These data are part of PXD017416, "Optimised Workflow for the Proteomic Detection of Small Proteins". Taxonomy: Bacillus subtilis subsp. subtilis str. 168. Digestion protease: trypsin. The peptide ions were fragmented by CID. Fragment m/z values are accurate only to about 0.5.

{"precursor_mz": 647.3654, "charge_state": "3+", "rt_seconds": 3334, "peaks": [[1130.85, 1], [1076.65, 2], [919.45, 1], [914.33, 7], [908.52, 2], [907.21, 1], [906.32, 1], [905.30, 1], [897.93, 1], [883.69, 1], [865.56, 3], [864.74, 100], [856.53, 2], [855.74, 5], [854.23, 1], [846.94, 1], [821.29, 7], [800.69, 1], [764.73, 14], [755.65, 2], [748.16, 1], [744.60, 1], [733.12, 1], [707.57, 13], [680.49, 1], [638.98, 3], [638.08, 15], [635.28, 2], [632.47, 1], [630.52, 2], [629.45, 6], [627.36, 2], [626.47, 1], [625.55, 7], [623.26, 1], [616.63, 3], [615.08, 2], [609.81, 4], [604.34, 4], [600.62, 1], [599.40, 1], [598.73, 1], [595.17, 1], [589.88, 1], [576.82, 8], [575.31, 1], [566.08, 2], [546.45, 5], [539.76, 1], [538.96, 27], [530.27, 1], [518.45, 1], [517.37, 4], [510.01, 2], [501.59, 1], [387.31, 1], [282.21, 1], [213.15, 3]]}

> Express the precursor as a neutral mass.
Result 1939.074 Da; calc: (m/z − 1.00728) × 3.

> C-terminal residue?
Lysine, K.

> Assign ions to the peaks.
- 213.15: b2
- 546.45: y5
- 566.08: y10²⁺
- 576.82: y16³⁺
- 609.81: y17³⁺
- 707.57: y13²⁺
- 764.73: y14²⁺
- 821.29: y15²⁺
- 864.74: y16²⁺
- 914.33: y17²⁺

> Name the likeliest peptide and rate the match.
IVSINPADKEEVVGRVSK
Assignment confidence: 0.99

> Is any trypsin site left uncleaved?
The sequence shows 2: after K9 and R15.